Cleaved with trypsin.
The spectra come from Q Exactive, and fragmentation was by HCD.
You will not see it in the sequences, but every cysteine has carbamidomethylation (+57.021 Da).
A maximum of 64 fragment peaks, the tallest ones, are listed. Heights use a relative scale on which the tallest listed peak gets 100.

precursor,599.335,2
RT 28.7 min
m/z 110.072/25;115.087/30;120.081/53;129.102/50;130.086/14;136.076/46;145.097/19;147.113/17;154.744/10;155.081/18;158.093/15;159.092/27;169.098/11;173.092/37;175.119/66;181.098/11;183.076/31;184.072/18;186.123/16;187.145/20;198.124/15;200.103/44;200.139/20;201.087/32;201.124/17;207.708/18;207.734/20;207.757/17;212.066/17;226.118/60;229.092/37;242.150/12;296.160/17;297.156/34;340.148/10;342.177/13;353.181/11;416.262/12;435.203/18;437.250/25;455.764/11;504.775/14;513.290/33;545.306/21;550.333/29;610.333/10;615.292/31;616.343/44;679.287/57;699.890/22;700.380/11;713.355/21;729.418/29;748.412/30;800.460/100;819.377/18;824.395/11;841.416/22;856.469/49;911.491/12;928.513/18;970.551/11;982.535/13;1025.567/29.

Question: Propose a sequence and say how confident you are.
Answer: {"ATPQALAEIQR": 0.99}

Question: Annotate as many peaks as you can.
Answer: [(800.460, "y7"), (175.119, "y1"), (616.343, "y5"), (173.092, "b2"), (297.156, "internal PQA"), (513.290, "y9²⁺"), (729.418, "y6"), (1025.567, "y9"), (545.306, "y4"), (145.097, "a2"), (155.081, "b2-H2O"), (928.513, "y8"), (158.093, "y1-NH3"), (504.775, "y9-NH3²⁺"), (242.150, "a3"), (911.491, "y8-NH3"), (416.262, "y3"), (455.764, "y8-H2O²⁺")]

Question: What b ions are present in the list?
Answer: b2.

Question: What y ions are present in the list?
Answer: y1, y3, y4, y5, y6, y7, y8 and y9.

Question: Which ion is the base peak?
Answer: You are looking at y7 at m/z 800.460, which corresponds to the last 7 residues (ALAEIQR), charge 1+.

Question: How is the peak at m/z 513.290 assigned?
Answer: The ion y9²⁺ accounts for m/z 513.290: the last 9 residues (PQALAEIQR), charge 2+.